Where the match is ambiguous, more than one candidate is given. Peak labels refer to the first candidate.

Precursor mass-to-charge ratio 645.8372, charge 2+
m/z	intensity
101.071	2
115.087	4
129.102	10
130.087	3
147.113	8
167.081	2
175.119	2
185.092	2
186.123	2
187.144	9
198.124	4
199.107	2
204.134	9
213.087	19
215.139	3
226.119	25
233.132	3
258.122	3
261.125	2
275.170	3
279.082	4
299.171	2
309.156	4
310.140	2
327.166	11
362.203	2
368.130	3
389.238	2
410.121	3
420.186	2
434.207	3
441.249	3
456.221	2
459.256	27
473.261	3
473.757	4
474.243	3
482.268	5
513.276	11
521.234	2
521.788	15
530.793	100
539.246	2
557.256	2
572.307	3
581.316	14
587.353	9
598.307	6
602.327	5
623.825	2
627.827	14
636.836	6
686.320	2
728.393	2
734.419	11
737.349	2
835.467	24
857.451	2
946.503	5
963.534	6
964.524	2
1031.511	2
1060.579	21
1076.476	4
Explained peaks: y10^2+ at 530.793 | y5 at 459.256 | int. PQ at 226.119 | y8 at 835.467 | y10 at 1060.579 | b2-18 at 213.087 | y10-18^2+ at 521.788 | y11^2+ at 581.316 | int. TPQ at 327.166 | y7 at 734.419 | y1-18 at 129.102 | y2 at 204.134 | y6 at 587.353 | y1 at 147.113 | y9 at 963.534 | precursor-18^2+ at 636.836 | y9^2+ at 482.268 | int. PQTFK at 602.327 | y9-17 at 946.503 | int. TPQ-18 at 309.156 | int. PQ-28 at 198.124 | y9-17^2+ at 473.757 | y3 at 275.170 | y1-17 at 130.087 | y11-18^2+ at 572.307 | y9-18^2+ at 473.261 | y5-18 at 441.249 | b5-18 at 539.246 | b3-18 at 310.140 | y4 at 362.203 | b6-18 at 686.320 | imm Q at 101.071 | int. PS-18 at 167.081 | int. PS at 185.092 | b5 at 557.256 | y2-18 at 186.123 | int. TP at 199.107
Rank 1: [Acetyl]-STPQTFKPSAGK
Match probability: 99%
Also possible: none
Modified residues: acetylation on the N-terminus | Elemental formula: C57H91N15O19 | Theoretical neutral mass: 1289.6616 Da | Precursor error: -1.3 ppm | Share of listed intensity explained: 80% | Cleavages seen: 11 of 11 | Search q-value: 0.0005 | From protein: c-Myc-binding protein (PSYICH_LOCUS14790, A0A9P0D822) | Residues: 2-13 | Species: Psylliodes chrysocephalus

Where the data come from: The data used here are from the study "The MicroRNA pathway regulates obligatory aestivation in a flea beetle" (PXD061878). Taxon: Psylliodes chrysocephalus. Conditions of this sample: material: whole body, adult females (pool of 4). Digestion enzyme: trypsin. The instrument in this experiment was Q Exactive; ions were fragmented by HCD.